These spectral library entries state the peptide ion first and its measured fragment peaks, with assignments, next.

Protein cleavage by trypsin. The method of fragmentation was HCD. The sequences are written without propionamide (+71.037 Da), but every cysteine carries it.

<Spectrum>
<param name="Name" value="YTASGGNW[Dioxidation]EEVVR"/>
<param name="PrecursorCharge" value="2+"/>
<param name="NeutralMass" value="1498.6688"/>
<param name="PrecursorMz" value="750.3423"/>
<Mz>129.102 131.081 136.076 147.113 159.075 159.091 170.059 171.149 173.092 175.119 187.144 192.102 197.128 199.144 214.155 215.139 230.079 237.123 240.134 247.108 254.148 258.142 265.118 274.187 312.227 316.129 317.191 318.145 339.204 373.255 401.214 446.231 500.283 502.297 515.269 545.299 631.341 632.336 685.363 686.354 703.371 712.437 731.877 732.370 831.432 832.394 849.401 900.442 922.472 932.481 963.456 966.563 1020.476 1029.529 1077.495 1086.554 1164.527 1187.596 1189.584 1235.562 1239.593 1300.685 1301.659 1336.598</Mz>
<rel>365 137 999 167 221 131 113 679 145 788 149 666 199 1000 234 279 118 709 140 974 117 113 404 235 186 154 133 412 134 198 929 107 256 264 199 108 216 373 110 123 475 136 147 151 213 196 194 121 154 156 160 209 380 723 912 896 873 710 114 808 129 221 111 124</rel>
<annotation>"" "int. AS-CO" "immonium Y" "" "int. AS" "immonium W" "" "int. VV-CO" "int. TA" "y1+" "" "" "" "int. VV" "" "" "" "a2+" "" "b2-H2O+" "" "" "b2+" "y2+" "" "" "" "b3-H2O+" "" "y3+" "" "" "" "y4+" "" "" "y5+" "" "" "" "" "" "" "" "" "" "y6+" "" "" "" "y7+" "" "y8+" "" "y9+" "" "y10+" "" "" "y11+" "" "" "" ""</annotation>
</Spectrum>
Match confidence: 0.90

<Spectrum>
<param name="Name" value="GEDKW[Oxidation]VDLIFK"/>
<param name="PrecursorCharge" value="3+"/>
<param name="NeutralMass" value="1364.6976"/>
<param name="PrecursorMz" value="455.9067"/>
<Mz>96.045 102.055 120.081 124.039 128.107 129.102 130.065 130.086 136.076 141.066 143.118 147.113 159.076 173.128 175.086 175.119 183.149 185.165 186.124 187.071 187.108 187.144 201.123 204.134 209.092 211.143 213.159 215.102 226.118 229.117 231.112 233.164 242.186 244.128 279.096 294.181 301.257 317.219 328.186 342.202 349.732 378.165 402.245 407.266 416.286 446.204 472.275 488.317 507.209 515.328 520.349 531.312 571.346 601.402 632.264 635.385 670.413 694.377 698.455 793.446 918.510 922.484 936.516 1050.572</Mz>
<rel>47 53 223 54 122 1000 37 151 351 254 39 301 258 198 64 88 222 340 70 105 55 158 173 378 51 98 124 44 112 78 40 38 72 95 40 309 43 202 53 48 205 47 38 109 105 47 43 320 40 48 69 124 70 149 89 107 37 68 517 55 38 108 39 43</rel>
<annotation>"" "immonium E" "immonium F" "" "" "y1-H2O+" "" "y1-NH3+" "" "" "" "y1+" "a2+" "" "" "" "" "" "" "b2+" "" "" "" "y3++" "" "" "" "" "" "" "" "" "" "" "" "y2+" "" "" "int. VDL" "int. DLI" "" "" "" "y3+" "" "int. DKW[Oxidation]" "" "" "" "" "y4+" "" "" "" "b5+" "" "" "" "" "" "y7-H2O+" "" "y7+" ""</annotation>
</Spectrum>
Match confidence: 0.90

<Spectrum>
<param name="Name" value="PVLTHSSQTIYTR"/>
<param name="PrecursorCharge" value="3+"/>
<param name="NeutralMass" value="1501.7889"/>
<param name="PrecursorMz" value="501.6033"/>
<Mz>110.072 115.087 120.081 122.081 127.087 129.066 129.102 130.086 136.076 143.118 147.113 155.081 157.133 159.077 159.092 169.133 171.113 171.149 173.092 173.128 175.119 185.128 185.165 186.124 187.144 191.117 197.128 199.181 201.086 201.123 204.134 213.159 214.602 215.139 239.113 242.150 243.134 246.155 260.195 305.182 376.217 430.225 439.231 505.262 514.273 546.774 552.312 590.354 616.314 617.339 618.342 653.369 666.833 701.845 747.384 776.381 781.421 789.403 815.427 818.423 832.447 868.453 889.468 955.484</Mz>
<rel>306 120 373 101 90 118 1000 142 274 318 291 108 859 74 202 556 397 133 109 179 469 306 291 82 102 103 244 85 80 81 124 114 101 137 111 114 97 120 95 85 99 114 260 92 96 132 116 94 79 73 170 211 94 82 125 79 76 298 117 536 99 188 272 252</rel>
<annotation>"immonium H" "" "" "" "" "" "" "" "immonium Y" "" "" "" "" "" "" "a2+" "" "" "" "" "y1+" "" "" "" "" "" "b2+" "" "" "" "" "" "" "" "" "" "" "" "" "" "" "" "y3+" "" "" "y9++" "y4+" "" "" "b6-H2O+" "" "y5+" "" "" "" "" "y6+" "" "" "" "" "y7+" "" "y8+"</annotation>
</Spectrum>
Match confidence: 0.99